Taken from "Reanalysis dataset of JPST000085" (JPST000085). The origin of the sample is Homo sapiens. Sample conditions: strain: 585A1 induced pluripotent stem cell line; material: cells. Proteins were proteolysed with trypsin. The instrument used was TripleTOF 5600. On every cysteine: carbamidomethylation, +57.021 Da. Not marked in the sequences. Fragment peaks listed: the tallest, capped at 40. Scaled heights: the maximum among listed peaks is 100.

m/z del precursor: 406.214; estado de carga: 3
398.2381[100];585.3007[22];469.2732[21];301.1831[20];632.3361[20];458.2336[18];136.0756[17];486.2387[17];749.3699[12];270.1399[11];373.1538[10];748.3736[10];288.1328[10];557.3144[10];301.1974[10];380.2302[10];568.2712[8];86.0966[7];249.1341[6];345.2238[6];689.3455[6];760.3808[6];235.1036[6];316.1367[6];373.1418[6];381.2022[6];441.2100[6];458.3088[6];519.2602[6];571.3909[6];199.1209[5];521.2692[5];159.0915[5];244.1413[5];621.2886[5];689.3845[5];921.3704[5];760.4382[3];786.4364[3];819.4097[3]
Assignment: WEGLVYAPPGK
Posterior probability: 99%
Also possible: none close
Modified residues: none
Formula: C59H85N13O15
Species: Homo sapiens
Precursor neutral mass: 1215.620 Da
Stretches of unproven order: W1-G3, P9-K11
Peak assignments: 86.10 L/I immonium, 136.08 Y immonium, 159.09 W immonium, 288.13 a2, 301.18 y3, 373.15 b3, 380.23 y4-H2O, 398.24 y4, 469.27 y5, 486.24 b4, 585.30 b5, 632.34 y6, 748.37 b6, 819.41 b7